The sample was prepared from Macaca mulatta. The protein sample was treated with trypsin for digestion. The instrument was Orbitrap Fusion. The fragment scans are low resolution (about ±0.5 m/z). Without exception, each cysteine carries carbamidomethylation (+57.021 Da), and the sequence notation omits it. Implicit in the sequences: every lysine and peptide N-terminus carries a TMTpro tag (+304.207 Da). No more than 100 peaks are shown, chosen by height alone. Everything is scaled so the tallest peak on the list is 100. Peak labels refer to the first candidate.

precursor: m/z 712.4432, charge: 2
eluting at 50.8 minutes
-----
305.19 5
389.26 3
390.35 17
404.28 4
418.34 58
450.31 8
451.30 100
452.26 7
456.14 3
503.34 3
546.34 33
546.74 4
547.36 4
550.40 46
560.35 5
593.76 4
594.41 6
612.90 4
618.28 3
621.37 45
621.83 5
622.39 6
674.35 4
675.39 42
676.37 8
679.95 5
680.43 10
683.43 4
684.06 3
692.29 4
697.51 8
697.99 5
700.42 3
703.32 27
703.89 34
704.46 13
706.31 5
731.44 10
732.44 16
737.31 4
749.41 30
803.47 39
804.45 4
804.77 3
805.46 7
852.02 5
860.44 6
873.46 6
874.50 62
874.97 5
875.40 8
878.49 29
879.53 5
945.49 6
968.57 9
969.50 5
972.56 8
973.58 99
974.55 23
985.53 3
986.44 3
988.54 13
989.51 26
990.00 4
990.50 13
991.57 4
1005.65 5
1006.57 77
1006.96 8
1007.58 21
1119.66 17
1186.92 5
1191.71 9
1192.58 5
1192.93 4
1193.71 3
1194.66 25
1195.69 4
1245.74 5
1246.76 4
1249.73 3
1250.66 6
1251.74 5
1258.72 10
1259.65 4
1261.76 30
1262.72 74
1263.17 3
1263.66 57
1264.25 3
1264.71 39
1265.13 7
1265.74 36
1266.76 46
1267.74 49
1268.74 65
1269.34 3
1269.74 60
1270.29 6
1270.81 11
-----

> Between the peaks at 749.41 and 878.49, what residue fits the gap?
Difference 129.08, in line with glutamate (E) (residue mass 129.04).

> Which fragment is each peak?
- y1, 451.30
- y2, 550.40
- y3, 621.37
- y4, 749.41
- y5, 878.49
- y6, 1006.57
- b1, 418.34
- b2, 546.34
- b3, 675.39
- b4, 803.47
- b5, 874.50
- b6, 973.58
- y4-H2O, 731.44
- y4-NH3, 732.44
- y5-H2O, 860.44
- y6-H2O, 988.54
- y6-NH3, 989.51
- a1, 390.35
- precursor-H2O²⁺, 703.89
- y1+i, 452.26
- b3+i, 676.37
- b4+i, 804.45
- y5+i, 879.53
- b6+i, 974.55

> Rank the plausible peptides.
IQEQAVK
P(correct): 99%

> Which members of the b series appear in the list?
b1, b2, b3, b4, b5 and b6.